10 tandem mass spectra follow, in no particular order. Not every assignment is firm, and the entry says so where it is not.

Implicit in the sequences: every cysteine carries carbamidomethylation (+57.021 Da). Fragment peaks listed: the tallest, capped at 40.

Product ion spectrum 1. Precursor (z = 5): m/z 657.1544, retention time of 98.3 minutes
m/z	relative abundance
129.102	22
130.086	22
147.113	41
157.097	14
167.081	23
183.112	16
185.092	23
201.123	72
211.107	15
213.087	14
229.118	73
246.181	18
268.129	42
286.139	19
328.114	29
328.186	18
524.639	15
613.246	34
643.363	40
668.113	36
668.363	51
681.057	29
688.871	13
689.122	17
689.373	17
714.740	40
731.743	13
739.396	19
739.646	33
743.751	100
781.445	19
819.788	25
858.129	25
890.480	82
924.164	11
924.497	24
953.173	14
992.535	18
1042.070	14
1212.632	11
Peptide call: EVVPSTPDDLSTLLQDCRLVRKDDLVAVK
ID confidence: 99%
Close rivals: nothing close
Fragment matches: 743.751 -> y(19)^3, 890.480 -> y(23)^3, 229.118 -> b(2), 201.123 -> a(2), 268.129 -> int(PST-18), 147.113 -> y(1), 643.363 -> y(16)^3, 714.740 -> y(18)^3, 613.246 -> int(PSTPDD), 328.114 -> int(PDD), 681.057 -> y(17)^3, 858.129 -> y(22)^3, 819.788 -> y(21)^3, 924.497 -> y(24)^3 isotope, 167.081 -> int(PS-18), 185.092 -> int(PS), 129.102 -> y(1)-18, 130.086 -> y(1)-17, 286.139 -> int(PST), 781.445 -> y(20)^3, 328.186 -> b(3), 246.181 -> y(2), 211.107 -> b(2)-18, 524.639 -> y(13)^3, 953.173 -> y(25)^3, 157.097 -> int(PS-28), 213.087 -> int(PD), 924.164 -> y(24)^3

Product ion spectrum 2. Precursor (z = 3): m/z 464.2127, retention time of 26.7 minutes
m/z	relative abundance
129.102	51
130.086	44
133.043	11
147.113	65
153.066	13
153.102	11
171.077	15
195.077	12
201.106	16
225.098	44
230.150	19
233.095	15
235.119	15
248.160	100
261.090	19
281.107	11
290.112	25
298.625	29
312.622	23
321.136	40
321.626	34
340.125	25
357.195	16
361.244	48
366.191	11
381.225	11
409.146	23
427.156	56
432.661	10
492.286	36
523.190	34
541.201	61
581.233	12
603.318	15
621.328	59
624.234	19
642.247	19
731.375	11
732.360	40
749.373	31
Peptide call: HSDSNTQEMLTK
ID confidence: 99%
Close rivals: nothing close
Fragment matches: 248.160 -> y(2), 147.113 -> y(1), 541.201 -> b(5), 621.328 -> y(5), 427.156 -> b(4), 129.102 -> y(1)-18, 361.244 -> y(3), 130.086 -> y(1)-17, 225.098 -> b(2), 732.360 -> y(6)-17, 492.286 -> y(4), 321.626 -> b(6)^2, 523.190 -> b(5)-18, 340.125 -> b(3), 312.622 -> b(6)-18^2, 409.146 -> b(4)-18, 230.150 -> y(2)-18, 624.234 -> b(6)-18, 261.090 -> int(EM), 642.247 -> b(6), 603.318 -> y(5)-18, 233.095 -> int(EM-28), 731.375 -> y(6)-18, 366.191 -> y(6)-18^2

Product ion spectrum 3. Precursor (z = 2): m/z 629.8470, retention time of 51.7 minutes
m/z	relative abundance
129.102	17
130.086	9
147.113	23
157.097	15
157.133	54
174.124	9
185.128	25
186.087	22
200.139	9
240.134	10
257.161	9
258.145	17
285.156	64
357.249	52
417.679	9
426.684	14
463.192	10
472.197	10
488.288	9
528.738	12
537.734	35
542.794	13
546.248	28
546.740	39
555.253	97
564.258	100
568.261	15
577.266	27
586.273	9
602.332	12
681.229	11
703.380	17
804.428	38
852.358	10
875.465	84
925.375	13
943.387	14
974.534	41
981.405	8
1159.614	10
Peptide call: VGQVATTNMPLK
ID confidence: 99%
Close rivals: nothing close
Fragment matches: 875.465 -> y(8), 285.156 -> b(3), 357.249 -> y(3), 974.534 -> y(9), 804.428 -> y(7), 147.113 -> y(1), 186.087 -> int(GQ), 129.102 -> a(2), 703.380 -> y(6), 157.097 -> b(2), 542.794 -> y(10)-18^2, 602.332 -> y(5), 1159.614 -> y(11), 130.086 -> y(1)-17, 488.288 -> y(4), 257.161 -> a(3)

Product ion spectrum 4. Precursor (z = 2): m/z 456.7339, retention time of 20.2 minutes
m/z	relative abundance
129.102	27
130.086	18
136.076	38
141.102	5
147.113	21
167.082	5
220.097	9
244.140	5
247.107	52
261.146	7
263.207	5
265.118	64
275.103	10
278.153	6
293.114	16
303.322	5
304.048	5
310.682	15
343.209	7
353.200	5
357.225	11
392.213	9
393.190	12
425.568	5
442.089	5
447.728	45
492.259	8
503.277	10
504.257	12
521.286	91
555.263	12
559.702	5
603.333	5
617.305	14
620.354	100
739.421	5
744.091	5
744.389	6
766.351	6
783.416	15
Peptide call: EYVSRMK
ID confidence: 98%
Close rivals: nothing close
Fragment matches: 620.354 -> y(5), 521.286 -> y(4), 265.118 -> a(2), 447.728 -> prec-18^2, 136.076 -> Y immonium, 129.102 -> y(1)-18, 147.113 -> y(1), 130.086 -> y(1)-17, 293.114 -> b(2), 310.682 -> y(5)^2, 783.416 -> y(6), 617.305 -> b(5)-18, 504.257 -> y(4)-17, 503.277 -> y(4)-18, 275.103 -> b(2)-18, 392.213 -> y(6)^2, 343.209 -> int(VSR), 261.146 -> y(4)^2, 766.351 -> b(6), 278.153 -> y(2), 603.333 -> y(5)-17, 244.140 -> int(SR)

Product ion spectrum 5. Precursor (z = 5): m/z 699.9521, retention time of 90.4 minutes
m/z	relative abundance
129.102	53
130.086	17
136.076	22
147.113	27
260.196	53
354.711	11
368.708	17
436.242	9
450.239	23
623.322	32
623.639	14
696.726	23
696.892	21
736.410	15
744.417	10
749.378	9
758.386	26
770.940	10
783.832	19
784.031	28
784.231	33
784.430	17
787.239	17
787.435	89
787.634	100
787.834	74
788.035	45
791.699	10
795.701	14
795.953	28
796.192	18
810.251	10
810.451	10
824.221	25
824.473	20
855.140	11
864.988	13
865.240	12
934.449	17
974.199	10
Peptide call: KVETQSRLIDESELPDWLVKHEDEVVCNK
ID confidence: 60%
Close rivals: nothing close
Fragment matches: 129.102 -> y(1)-18, 147.113 -> y(1), 758.386 -> b(13)^2, 934.449 -> y(15)^2, 130.086 -> y(1)-17, 749.378 -> b(13)-18^2

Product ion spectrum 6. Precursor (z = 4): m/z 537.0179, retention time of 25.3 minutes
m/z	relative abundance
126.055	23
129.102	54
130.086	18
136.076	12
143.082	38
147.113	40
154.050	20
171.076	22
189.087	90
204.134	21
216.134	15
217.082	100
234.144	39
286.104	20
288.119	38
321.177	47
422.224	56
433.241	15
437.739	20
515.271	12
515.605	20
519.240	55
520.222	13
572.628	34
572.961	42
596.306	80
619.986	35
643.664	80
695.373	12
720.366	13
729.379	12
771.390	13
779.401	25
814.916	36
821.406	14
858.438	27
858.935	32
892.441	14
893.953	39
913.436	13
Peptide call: SEAAASATPAREESRASTPAGK
ID confidence: 90%
Close rivals: nothing close
Fragment matches: 217.082 -> b(2), 189.087 -> a(2), 596.306 -> y(18)^3, 643.664 -> y(20)^3, 129.102 -> y(1)-18, 572.961 -> y(17)^3 isotope, 147.113 -> y(1), 893.953 -> y(18)^2, 143.082 -> int(AA), 288.119 -> b(3), 814.916 -> y(16)^2, 619.986 -> y(19)^3, 572.628 -> y(17)^3, 858.935 -> y(17)^2 isotope, 858.438 -> y(17)^2, 779.401 -> y(15)^2, 204.134 -> y(2), 437.739 -> y(9)^2, 130.086 -> y(1)-17, 720.366 -> y(14)-17^2

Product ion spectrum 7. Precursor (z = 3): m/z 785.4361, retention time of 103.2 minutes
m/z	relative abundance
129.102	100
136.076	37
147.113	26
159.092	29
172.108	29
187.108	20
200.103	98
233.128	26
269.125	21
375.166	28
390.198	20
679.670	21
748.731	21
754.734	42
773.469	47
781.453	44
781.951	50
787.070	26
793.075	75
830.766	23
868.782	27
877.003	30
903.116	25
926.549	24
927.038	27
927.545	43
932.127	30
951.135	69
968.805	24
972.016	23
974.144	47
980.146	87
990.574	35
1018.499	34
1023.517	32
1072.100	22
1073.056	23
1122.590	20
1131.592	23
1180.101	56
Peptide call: NPYQVIMRPTNLPITLLNEK
ID confidence: 90%
Close rivals: nothing close
Fragment matches: 129.102 -> y(1)-18, 927.545 -> y(8), 136.076 -> Y immonium, 990.574 -> y(17)^2, 877.003 -> y(15)^2, 375.166 -> b(3), 147.113 -> y(1), 926.549 -> y(16)^2, 1072.100 -> y(18)^2, 390.198 -> y(3)

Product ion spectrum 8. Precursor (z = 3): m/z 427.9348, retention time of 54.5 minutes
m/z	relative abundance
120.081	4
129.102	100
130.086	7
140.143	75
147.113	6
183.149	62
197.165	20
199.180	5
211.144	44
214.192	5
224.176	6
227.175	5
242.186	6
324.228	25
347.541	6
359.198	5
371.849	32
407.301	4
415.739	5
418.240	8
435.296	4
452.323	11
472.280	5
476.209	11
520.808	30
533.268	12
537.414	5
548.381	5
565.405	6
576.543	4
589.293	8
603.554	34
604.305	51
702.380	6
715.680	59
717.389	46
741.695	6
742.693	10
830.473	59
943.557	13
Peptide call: KIPILLADRDK
ID confidence: 99%
Close rivals: nothing close
Fragment matches: 129.102 -> y(1)-18, 830.473 -> y(7), 604.305 -> y(5), 717.389 -> y(6), 520.808 -> y(9)^2, 324.228 -> int(IPI), 943.557 -> y(8), 533.268 -> y(4), 452.323 -> b(4), 418.240 -> y(3), 130.086 -> y(1)-17, 347.541 -> y(9)^3, 565.405 -> b(5), 242.186 -> b(2), 147.113 -> y(1), 224.176 -> b(2)-18, 472.280 -> y(8)^2, 214.192 -> a(2), 359.198 -> y(6)^2, 415.739 -> y(7)^2, 548.381 -> b(5)-17, 537.414 -> a(5), 435.296 -> b(4)-17

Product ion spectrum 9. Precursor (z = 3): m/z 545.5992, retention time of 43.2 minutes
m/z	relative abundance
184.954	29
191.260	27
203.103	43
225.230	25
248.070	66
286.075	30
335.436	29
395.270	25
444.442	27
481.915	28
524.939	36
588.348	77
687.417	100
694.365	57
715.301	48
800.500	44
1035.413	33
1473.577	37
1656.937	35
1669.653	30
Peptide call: SCTENENLVERVGK
ID confidence: 90%
Close rivals: nothing close
Fragment matches: 687.417 -> y(6), 588.348 -> y(5), 248.070 -> b(2), 694.365 -> y(12)^2, 800.500 -> y(7)

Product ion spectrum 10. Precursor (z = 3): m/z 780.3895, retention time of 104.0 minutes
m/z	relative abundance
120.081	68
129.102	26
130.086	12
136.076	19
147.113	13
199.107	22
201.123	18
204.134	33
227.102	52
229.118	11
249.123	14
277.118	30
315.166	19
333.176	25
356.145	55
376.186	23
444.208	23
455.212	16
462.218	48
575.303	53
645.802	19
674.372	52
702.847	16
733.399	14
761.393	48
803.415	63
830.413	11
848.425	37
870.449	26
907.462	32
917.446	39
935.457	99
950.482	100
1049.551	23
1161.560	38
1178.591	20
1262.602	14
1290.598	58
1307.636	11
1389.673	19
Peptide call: GATERFVSSPEEVFEVIEEGK
ID confidence: 90%
Close rivals: nothing close
Fragment matches: 950.482 -> y(8), 935.457 -> b(9), 120.081 -> F immonium, 803.415 -> y(7), 1290.598 -> b(12), 356.145 -> int(PEE), 575.303 -> y(5), 674.372 -> y(6), 227.102 -> int(PE), 462.218 -> y(4), 761.393 -> b(7), 917.446 -> b(9)-18, 1161.560 -> b(11), 848.425 -> b(8), 204.134 -> y(2), 907.462 -> a(9), 277.118 -> int(FE), 129.102 -> y(1)-18, 333.176 -> y(3), 444.208 -> y(4)-18, 1049.551 -> y(9), 376.186 -> int(EVF), 199.107 -> int(PE-28), 1178.591 -> y(10), 315.166 -> y(3)-18, 1389.673 -> b(13), 645.802 -> b(12)^2, 201.123 -> int(EV-28), 455.212 -> int(PEEV), 702.847 -> y(12)^2, 733.399 -> a(7), 1262.602 -> a(12), 249.123 -> b(5)-18^2, 147.113 -> y(1), 130.086 -> y(1)-17, 830.413 -> b(8)-18, 1307.636 -> y(11), 229.118 -> int(EV)

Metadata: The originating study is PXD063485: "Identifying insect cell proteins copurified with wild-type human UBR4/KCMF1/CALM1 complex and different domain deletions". Sample: Trichoplusia ni. Complexes overexpressed in High Five cells, purified by HisTrap and size-exclusion chromatography; in-solution urea denaturation, DTT/IAA, digestion with trypsin, LysC or AspN (semi-specific N-terminal search); Orbitrap Exploris 480. Sample conditions: strain: High Five cells; material: purified recombinant human UBR4/KCMF1/CALM1 complex with copurified insect proteins; extract: HisTrap affinity and size-exclusion purification. Peptides were produced with trypsin as the protease. Precursors were fragmented using HCD; instrument: Orbitrap Exploris 480.